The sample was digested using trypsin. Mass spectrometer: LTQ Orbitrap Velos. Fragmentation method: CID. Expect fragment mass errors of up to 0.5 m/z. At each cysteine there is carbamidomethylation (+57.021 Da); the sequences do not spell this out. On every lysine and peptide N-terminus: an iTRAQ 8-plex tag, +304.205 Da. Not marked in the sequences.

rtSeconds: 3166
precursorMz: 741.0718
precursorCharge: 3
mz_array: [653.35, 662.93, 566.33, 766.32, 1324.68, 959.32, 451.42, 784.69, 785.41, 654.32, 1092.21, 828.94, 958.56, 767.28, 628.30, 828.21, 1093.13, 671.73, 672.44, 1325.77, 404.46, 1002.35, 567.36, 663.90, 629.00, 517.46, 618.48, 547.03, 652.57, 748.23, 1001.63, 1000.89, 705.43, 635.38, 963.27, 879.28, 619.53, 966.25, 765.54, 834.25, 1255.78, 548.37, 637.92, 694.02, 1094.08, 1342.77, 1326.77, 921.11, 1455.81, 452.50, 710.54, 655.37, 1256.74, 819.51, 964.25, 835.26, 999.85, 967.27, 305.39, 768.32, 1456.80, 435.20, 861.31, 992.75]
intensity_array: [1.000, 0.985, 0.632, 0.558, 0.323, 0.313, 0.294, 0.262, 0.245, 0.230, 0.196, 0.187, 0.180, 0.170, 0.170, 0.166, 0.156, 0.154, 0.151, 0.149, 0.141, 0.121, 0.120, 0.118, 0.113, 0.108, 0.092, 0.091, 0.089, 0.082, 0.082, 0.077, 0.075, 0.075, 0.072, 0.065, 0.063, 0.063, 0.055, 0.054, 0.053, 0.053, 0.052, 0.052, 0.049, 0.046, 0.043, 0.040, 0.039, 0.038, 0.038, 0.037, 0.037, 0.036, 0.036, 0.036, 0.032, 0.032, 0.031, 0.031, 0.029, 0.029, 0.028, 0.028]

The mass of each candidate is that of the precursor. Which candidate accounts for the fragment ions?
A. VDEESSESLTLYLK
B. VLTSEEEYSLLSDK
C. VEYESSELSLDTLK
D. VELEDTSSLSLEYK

B, i.e. VLTSEEEYSLLSDK.

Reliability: 99%
Ions assigned: {"y1": 451.42, "y2": 566.33, "y3": 653.35, "y4": 766.32, "b1": 404.46, "b2": 517.46, "b3": 618.48, "b4": 705.43, "b7^2+": 547.03, "b8": 1255.78, "b8^2+": 628.30, "b9": 1342.77, "b9^2+": 671.73, "b10": 1455.81, "b11^2+": 784.69, "b12^2+": 828.94, "y2-18": 548.37, "y3-18": 635.38, "b9-18": 1324.68, "b9-18^2+": 662.93, "b12-18^2+": 819.51, "y1 isotope": 452.50, "y2 isotope": 567.36, "y3 isotope": 654.32, "y4 isotope": 767.28, "b8 isotope": 1256.74, "b9-18 isotope": 1325.77, "b10 isotope": 1456.80}